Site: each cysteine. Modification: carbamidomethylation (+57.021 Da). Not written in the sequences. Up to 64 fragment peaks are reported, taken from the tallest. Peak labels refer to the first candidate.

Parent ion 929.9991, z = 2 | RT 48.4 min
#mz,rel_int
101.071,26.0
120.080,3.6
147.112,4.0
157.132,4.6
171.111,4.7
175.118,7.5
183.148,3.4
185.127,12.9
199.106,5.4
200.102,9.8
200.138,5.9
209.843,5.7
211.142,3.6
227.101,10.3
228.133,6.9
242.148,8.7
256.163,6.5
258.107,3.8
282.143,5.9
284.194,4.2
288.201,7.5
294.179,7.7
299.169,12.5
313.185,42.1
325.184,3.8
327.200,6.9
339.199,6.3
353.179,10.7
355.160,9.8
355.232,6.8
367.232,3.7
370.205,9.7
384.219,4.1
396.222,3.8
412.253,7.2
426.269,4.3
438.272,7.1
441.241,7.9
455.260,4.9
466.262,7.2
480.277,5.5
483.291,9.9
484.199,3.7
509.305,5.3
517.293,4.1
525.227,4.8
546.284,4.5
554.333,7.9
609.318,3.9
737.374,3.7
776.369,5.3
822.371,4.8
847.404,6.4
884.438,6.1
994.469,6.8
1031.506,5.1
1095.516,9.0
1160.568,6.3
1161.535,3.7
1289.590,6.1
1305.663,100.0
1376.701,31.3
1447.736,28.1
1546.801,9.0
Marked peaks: 175.118 (y1 +R), 288.201 (y2 +I), 546.284 (y4 +EE), 776.369 (y6 +TE), 847.404 (y7 +A), 994.469 (y8 +F), 1095.516 (y9 +T), 1305.663 (y11 +PL), 1376.701 (y12 +A), 1447.736 (y13 +A), 1546.801 (y14 +V), 185.127 (b2 +LA), 313.185 (b3 +Q), 412.253 (b4 +V), 483.291 (b5 +A), 554.333 (b6 +A), 466.262 (b5-NH3), 157.132 (a2), 171.111 (int VA), 183.148 (int PL-CO), 200.102 (int AQ), 200.138 (int QV-CO), 211.142 (int PL), 228.133 (int QV), 242.148 (int VAA), 299.169 (int AQV), 339.199 (int VAAP), 370.205 (int AQVA), 101.071 (imm(Q)), 120.080 (imm(F))
Shortlist:
  LAQVAAPLTFATEEEIR [99%]
PTMs: none
Elemental formula: C83H135N21O27
Calculated mass: 1857.9836 Da
Precursor error: +0.0 ppm
Neutral mass: 1857.984 Da
Order not fixed by the main ion series: L1-A2, P7-L8, T12-E13

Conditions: Protease: trypsin. The measurements were made on Q Exactive HF-X.